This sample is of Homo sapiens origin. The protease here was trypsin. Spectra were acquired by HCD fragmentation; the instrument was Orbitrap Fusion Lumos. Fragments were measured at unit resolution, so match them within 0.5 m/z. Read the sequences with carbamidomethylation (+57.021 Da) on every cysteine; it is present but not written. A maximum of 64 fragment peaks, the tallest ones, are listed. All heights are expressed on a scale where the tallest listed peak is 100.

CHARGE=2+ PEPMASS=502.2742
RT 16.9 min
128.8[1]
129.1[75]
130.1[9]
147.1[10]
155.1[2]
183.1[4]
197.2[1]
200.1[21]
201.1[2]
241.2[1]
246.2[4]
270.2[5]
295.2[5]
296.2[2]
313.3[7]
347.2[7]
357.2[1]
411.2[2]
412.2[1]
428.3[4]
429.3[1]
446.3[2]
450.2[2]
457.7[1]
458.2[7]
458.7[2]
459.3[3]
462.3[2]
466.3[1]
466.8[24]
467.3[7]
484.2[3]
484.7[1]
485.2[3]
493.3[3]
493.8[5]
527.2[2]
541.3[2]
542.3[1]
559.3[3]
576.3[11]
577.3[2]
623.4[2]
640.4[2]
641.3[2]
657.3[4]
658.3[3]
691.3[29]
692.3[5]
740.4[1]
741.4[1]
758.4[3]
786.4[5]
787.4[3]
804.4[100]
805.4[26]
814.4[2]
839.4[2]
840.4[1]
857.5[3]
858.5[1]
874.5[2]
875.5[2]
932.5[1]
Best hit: AKLDNDTVK - 99%
Formula: C42H74N12O16 | Theoretical neutral mass: 1002.5346 Da | Bonds covered: 8 of 8 | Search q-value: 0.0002 | Protein: Msx2-interacting protein (SPEN, Q96T58) | Position in protein: 901-909 | Neutral mass: 1002.534 Da | Residues the ladder does not order: none
Labelled peaks:
128.8[1] unassigned
129.1[75] y1-H2O
130.1[9] unassigned
147.1[10] y1
155.1[2] unassigned
183.1[4] b2-NH3
197.2[1] unassigned
200.1[21] b2
201.1[2] unassigned
241.2[1] unassigned
246.2[4] y2
270.2[5] unassigned
295.2[5] b3-H2O
296.2[2] unassigned
313.3[7] b3
347.2[7] y3
357.2[1] unassigned
411.2[2] unassigned
412.2[1] unassigned
428.3[4] b4
429.3[1] b4 isotope
446.3[2] unassigned
450.2[2] unassigned
457.7[1] unassigned
458.2[7] unassigned
458.7[2] unassigned
459.3[3] unassigned
462.3[2] y4
466.3[1] unassigned
466.8[24] y8²⁺
467.3[7] unassigned
484.2[3] unassigned
484.7[1] unassigned
485.2[3] unassigned
493.3[3] parent-H2O²⁺
493.8[5] unassigned
527.2[2] unassigned
541.3[2] unassigned
542.3[1] unassigned
559.3[3] y5-NH3
576.3[11] y5
577.3[2] y5 isotope
623.4[2] unassigned
640.4[2] b6-NH3
641.3[2] unassigned
657.3[4] b6
658.3[3] unassigned
691.3[29] y6
692.3[5] y6 isotope
740.4[1] unassigned
741.4[1] unassigned
758.4[3] b7
786.4[5] y7-H2O
787.4[3] unassigned
804.4[100] y7
805.4[26] y7 isotope
814.4[2] unassigned
839.4[2] unassigned
840.4[1] unassigned
857.5[3] b8
858.5[1] b8 isotope
874.5[2] unassigned
875.5[2] unassigned
932.5[1] unassigned